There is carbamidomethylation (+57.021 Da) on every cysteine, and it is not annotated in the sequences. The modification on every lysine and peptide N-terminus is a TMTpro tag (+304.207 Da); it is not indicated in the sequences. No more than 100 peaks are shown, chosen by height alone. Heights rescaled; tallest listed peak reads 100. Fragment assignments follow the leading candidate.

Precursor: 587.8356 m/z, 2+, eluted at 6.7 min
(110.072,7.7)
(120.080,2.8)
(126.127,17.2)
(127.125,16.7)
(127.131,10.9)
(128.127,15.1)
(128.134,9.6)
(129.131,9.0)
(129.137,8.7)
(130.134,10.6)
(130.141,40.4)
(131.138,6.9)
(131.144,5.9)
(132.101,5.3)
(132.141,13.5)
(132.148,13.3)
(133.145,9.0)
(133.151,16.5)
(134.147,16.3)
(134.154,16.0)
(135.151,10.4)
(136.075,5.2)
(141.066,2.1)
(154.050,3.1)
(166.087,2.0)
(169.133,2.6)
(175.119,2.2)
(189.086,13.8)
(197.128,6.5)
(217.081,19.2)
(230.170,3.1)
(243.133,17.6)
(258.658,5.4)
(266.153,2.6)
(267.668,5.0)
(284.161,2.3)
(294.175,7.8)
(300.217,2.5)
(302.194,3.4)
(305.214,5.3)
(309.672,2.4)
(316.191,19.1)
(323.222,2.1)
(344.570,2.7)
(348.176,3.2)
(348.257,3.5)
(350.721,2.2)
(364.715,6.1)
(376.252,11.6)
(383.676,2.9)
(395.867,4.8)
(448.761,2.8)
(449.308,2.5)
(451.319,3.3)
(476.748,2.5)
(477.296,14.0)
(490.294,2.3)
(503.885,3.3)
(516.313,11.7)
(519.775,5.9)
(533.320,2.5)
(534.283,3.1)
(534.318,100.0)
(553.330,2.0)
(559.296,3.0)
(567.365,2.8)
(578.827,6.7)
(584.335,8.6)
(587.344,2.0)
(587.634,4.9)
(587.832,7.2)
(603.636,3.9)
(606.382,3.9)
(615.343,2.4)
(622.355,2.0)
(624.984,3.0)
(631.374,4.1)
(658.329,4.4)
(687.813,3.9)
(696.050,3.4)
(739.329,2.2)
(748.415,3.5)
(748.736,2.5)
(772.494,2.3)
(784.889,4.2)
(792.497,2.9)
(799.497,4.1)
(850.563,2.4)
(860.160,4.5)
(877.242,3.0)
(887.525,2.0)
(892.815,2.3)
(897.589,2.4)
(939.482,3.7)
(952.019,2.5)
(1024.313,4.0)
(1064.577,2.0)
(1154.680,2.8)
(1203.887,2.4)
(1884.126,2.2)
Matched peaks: 348.176 is y3; 376.252 is b1; 477.296 is b2; 534.318 is b3; 631.374 is b4; 243.133 is y2-H2O; 516.313 is b3-H2O; 348.257 is a1; 449.308 is a2; 578.827 is precursor-H2O^2; 587.832 is precursor^2; 284.161 is int. PVS; 305.214 is whole tag; 126.127 is reporter; 127.125 is reporter; 127.131 is reporter; 128.127 is reporter; 128.134 is reporter; 129.131 is reporter; 129.137 is reporter; 130.134 is reporter; 130.141 is reporter; 131.138 is reporter; 131.144 is reporter; 132.141 is reporter; 132.148 is reporter; 133.145 is reporter; 133.151 is reporter; 134.147 is reporter; 134.154 is reporter; 135.151 is reporter
Candidates:
* ATGPPVSEL (near certain, 99%)
Mods: only the fixed ones
Chemical formula: C46[13C]7H88N10[15N]2O17
Calculated monoisotopic mass: 1173.6566 Da
Mass error: +0.0 ppm
Explained intensity: 61%
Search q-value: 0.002
Protein match: Histone H1.5 (H1-5, P16401)
Residues: 38-46
Species: Homo sapiens
Observed mass: 1173.657 Da
Specificity: one end was not made by the enzyme
Residues whose order the peaks leave open: P5-V6, S7-L9

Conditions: The origin of the sample is Homo sapiens. Recorded for this sample: run type: fraction series; material: spinal cord tissue; extract: high-pH reversed-phase peptide fraction; fraction: 54. The digesting enzyme was trypsin. Tandem mass spectra were obtained on Orbitrap Astral by means of HCD fragmentation.